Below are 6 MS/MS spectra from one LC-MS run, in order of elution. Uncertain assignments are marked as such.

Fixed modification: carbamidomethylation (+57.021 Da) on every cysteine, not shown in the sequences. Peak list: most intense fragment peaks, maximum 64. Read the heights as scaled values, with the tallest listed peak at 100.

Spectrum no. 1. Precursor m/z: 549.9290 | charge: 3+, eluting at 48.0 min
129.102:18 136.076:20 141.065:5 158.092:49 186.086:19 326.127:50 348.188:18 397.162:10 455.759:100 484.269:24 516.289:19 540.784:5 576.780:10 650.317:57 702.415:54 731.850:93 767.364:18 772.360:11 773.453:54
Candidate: NAYFNRDNHNAGVR
Certainty: highly likely
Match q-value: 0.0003
Source protein: Histidine-specific outer membrane porin D (opdC, Q88PP9)
Location: 44-57
Species: Pseudomonas putida
Interpreted peaks: y12^2+ = 731.85; y11^2+ = 650.32; a2 = 158.09; imm(Y) = 136.08; y5 = 516.29; b2 = 186.09; y13^2+ = 767.36; y10^2+ = 576.78

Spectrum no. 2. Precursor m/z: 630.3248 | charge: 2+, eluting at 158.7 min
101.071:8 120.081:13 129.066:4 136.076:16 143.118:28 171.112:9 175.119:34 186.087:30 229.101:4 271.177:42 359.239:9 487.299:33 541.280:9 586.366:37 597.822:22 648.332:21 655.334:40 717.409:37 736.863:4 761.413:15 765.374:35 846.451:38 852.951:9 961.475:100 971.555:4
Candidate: GAGLDEMVQAIR
Certainty: almost certain
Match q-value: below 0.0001
Source protein: Response regulator GacA (uvrY, Q88FJ6)
Location: 105-116
Species: Pseudomonas putida
Interpreted peaks: y8 = 961.48; y2-NH3 = 271.18; y7 = 846.45; y5 = 586.37; y6 = 717.41; y1 = 175.12; y4 = 487.30; b3 = 186.09; internal GL-CO = 143.12; y3 = 359.24; internal GL = 171.11; a2 = 101.07; b2 = 129.07

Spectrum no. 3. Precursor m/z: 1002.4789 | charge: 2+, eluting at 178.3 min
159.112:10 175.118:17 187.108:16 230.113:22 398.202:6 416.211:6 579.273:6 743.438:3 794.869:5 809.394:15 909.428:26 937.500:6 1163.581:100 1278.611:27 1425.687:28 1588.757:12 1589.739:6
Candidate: SVTQYFDPEKGMFLADR
Certainty: almost certain
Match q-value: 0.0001
Source protein: Methionine--tRNA ligase (metG, Q88NV7)
Location: 123-139
Species: Pseudomonas putida
Interpreted peaks: y10 = 1163.58; y12 = 1425.69; y11 = 1278.61; y15^2+ = 909.43; internal TQ = 230.11; y1 = 175.12; b2 = 187.11; y7 = 809.39; y13 = 1588.76; a2 = 159.11; b5 = 579.27; b4-H2O = 398.20; b4 = 416.21; y8 = 937.50; y13^2+ = 794.87

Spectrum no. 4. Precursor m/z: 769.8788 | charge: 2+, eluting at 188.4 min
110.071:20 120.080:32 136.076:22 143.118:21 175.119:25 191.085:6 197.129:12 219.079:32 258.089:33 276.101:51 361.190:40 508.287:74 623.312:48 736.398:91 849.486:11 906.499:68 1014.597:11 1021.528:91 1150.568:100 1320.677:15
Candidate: MSGLEDGIIDGLYR
Certainty: almost certain
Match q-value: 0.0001
Source protein: Dyp-type peroxidase family protein (PP_3248, Q88HV5)
Location: 246-259
Species: Pseudomonas putida
Interpreted peaks: y10 = 1150.57; y6 = 736.40; y9 = 1021.53; y4 = 508.29; y8 = 906.50; b3 = 276.10; y5 = 623.31; b3-H2O = 258.09; b2 = 219.08; y1 = 175.12; imm(Y) = 136.08; y12 = 1320.68; y7 = 849.49; a2 = 191.09

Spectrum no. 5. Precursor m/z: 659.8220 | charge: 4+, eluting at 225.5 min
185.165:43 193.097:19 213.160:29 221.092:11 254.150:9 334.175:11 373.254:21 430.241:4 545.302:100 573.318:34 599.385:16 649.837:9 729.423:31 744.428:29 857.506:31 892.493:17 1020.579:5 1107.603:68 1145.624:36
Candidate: GYIFVDDYCATSVPGVYAIGDVVR
Certainty: highly likely
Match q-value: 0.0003
Interpreted peaks: y5 = 545.30; y11 = 1145.62; y11^2+ = 573.32; y7 = 729.42; y3 = 373.25; a2 = 193.10; y8 = 892.49; b2 = 221.09; b3 = 334.18; internal VPG = 254.15

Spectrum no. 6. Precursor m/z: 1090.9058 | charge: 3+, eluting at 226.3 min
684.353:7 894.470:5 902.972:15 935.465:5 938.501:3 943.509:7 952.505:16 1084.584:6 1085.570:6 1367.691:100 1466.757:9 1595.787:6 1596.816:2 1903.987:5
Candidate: SSAASFRVEKDLLGTLEVPADAYYGIQTLR
Certainty: about even
Interpreted peaks: y12 = 1367.69; b18^2+ = 952.51; b17^2+ = 902.97; y13 = 1466.76; y12^2+ = 684.35; b18-H2O^2+ = 943.51; y14 = 1595.79; b21-NH3^2+ = 1085.57; y9 = 1084.58; b18 = 1903.99; b9 = 935.47; b17-NH3^2+ = 894.47

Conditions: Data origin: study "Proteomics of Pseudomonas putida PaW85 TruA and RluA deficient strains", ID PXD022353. Sample organism: Pseudomonas putida KT2440. Protease for the digest: trypsin. Instrument | LTQ Orbitrap XL.